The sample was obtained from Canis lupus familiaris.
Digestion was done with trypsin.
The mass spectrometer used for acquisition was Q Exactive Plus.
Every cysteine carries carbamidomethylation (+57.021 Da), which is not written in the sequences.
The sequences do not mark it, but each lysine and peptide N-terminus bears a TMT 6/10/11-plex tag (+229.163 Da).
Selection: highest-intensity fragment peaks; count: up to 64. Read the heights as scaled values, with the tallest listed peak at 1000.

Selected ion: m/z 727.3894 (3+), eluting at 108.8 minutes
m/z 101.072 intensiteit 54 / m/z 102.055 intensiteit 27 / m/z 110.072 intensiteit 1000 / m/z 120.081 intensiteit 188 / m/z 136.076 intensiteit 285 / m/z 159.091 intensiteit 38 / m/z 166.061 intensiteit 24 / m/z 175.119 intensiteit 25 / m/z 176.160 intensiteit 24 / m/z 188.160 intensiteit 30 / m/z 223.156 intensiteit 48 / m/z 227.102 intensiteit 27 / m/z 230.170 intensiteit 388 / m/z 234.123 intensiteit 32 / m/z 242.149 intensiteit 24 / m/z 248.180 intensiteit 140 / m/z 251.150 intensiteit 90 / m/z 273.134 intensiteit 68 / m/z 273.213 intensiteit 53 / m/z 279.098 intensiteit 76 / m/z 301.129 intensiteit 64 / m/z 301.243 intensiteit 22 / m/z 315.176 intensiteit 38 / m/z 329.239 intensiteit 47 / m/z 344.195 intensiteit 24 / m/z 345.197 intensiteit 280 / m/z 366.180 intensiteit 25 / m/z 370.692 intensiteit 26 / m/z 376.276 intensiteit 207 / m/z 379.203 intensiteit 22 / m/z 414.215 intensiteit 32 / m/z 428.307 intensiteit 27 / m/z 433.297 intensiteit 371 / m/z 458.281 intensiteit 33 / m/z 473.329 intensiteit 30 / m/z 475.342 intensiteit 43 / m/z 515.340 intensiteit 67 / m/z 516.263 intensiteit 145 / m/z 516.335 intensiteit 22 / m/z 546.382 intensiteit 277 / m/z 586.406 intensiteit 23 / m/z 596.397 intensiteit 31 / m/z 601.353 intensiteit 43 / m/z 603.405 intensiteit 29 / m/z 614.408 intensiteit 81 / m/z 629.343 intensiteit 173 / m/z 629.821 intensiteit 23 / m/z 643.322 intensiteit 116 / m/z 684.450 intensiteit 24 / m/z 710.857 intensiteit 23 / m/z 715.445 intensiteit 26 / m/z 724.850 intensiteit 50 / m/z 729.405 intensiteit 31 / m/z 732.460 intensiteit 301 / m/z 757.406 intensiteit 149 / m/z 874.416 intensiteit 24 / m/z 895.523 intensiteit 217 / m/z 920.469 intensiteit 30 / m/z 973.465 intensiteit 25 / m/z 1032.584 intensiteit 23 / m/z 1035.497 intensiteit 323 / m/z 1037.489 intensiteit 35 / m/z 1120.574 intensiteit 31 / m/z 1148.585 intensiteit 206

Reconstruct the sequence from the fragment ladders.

The uncharged mass of the precursor at m/z 727.3894 (3+) is 2179.146 Da.

The y-ion series, read from the C-terminus, with a start of 19.018 (water plus a proton):
y1 376.276: +357.258 = K(+229.16)
y2 433.297: +57.021 = G
y3 546.382: +113.085 = L/I
y4 732.460: +186.078 = W
y5 895.523: +163.063 = Y
y6 1032.584: +137.061 = H
What remains between the final y ion and the whole peptide (MH+)? 1147.57 = unidentified residues

b series, reading in from the N-terminus, initial value a proton (1.007):
b1 345.197: +344.190 = perhaps D, after taking off the terminal +229.16
b3 516.263: +171.066 = a mass that would fit G + N
b4 629.343: +113.080 = L/I
b5 757.406: +128.063 = Q
b6 920.469: +163.063 = Y
b7 1035.497: +115.028 = D
b8 1148.585: +113.088 = L/I

Combined: [344.190][171.066]LQYDLHYWLGK. These steps give only the mass of each gap. Mass does not tell L from I, so L stands for either.

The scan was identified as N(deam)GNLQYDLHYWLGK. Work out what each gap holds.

344.190: (tmt)-N(deam), 344.190 by calculation
171.066: GN, 171.064 by calculation
Whole peptide: calculated 2179.147 Da, measured 2179.146.

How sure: 0.99
Labelled peaks:
- immonium Q, 101.072
- immonium H, 110.072
- immonium Y, 136.076
- immonium W, 159.091
- internal LH-CO, 223.156
- tag ion, 230.170
- internal LQ, 242.149
- internal LH, 251.150
- internal HY-CO, 273.134
- internal YD, 279.098
- internal HY, 301.129
- b1+, 345.197
- internal DLH, 366.180
- y1+, 376.276
- internal LHY, 414.215
- y2+, 433.297
- b3+, 516.263
- y3+, 546.382
- a4+, 601.353
- b4+, 629.343
- b9++, 643.322
- b10++, 724.850
- a5+, 729.405
- y4+, 732.460
- b5+, 757.406
- y5+, 895.523
- b6+, 920.469
- y6+, 1032.584
- b7+, 1035.497
- b8+, 1148.585